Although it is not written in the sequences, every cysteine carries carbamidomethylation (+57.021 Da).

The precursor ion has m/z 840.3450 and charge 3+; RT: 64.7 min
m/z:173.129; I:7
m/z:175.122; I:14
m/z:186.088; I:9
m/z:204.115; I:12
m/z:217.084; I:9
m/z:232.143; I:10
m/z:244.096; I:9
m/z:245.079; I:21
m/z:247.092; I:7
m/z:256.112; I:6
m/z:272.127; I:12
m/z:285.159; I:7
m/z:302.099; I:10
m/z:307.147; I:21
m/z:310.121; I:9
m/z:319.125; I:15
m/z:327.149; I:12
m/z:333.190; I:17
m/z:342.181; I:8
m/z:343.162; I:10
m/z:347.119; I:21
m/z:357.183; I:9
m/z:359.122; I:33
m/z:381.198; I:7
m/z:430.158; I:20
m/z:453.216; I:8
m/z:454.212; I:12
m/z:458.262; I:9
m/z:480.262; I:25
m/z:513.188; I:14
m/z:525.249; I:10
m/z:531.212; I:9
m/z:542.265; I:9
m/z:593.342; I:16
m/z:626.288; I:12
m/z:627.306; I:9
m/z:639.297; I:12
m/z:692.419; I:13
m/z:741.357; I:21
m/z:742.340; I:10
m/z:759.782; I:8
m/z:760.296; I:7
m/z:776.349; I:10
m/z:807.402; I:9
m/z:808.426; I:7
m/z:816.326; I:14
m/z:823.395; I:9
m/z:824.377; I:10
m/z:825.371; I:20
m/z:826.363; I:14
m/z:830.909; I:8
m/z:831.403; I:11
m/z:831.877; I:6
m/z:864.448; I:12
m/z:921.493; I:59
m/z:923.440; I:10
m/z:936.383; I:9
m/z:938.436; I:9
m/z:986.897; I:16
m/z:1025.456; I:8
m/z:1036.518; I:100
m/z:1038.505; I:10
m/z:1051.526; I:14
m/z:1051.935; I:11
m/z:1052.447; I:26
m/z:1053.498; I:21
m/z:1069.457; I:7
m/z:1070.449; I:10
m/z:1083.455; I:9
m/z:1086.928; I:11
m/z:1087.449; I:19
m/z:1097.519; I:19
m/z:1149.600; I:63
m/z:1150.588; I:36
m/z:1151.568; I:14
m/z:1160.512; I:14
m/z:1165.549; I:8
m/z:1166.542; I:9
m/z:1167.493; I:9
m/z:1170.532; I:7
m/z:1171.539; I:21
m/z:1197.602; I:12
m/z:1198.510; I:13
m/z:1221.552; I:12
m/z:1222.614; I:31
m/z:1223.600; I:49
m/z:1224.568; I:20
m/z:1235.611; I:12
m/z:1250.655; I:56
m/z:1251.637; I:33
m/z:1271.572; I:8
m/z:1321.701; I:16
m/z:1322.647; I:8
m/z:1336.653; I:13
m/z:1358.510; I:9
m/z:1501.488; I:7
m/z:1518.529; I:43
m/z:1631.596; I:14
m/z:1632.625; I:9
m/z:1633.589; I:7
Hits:
1. WCAEGGNLICCDFCHNAFCK (0.99)
Mods: only the fixed ones | Molecular formula: C105H151N31O32S5 | Mass error: +15.3 ppm | Cleavages seen: 12 of 19 | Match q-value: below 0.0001 | Protein match: Transcriptional regulator ATRX (ATRX, P46100) | Observed mass: 2518.013 Da
Peaks accounted for: 1518.53 -> y11, 347.12 -> b2, 307.15 -> y2, 986.90 -> y16++, 319.13 -> a2, 816.33 -> y12++, 1631.60 -> y12, 454.21 -> y3, 639.30 -> y5, 1086.93 -> y18++, 525.25 -> y4, 776.35 -> y6, 1358.51 -> y10, 936.38 -> y7, 1083.46 -> y8, 759.78 -> y11++, 1501.49 -> y11-NH3
Probably mixed in: DENATLDGGDVLFTGR/2 at m/z 840.41, with 245.08 -> b2, 333.19 -> y3, 359.12 -> b3, 430.16 -> b4, 593.34 -> y5, 1087.45 -> b11

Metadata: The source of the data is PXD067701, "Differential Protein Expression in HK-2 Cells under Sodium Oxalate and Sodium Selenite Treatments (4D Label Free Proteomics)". Sample species: Homo sapiens. Sample details: strain: HK-2; material: cells. The peptides result from digestion with trypsin. How were the spectra acquired? On Q Exactive, using HCD.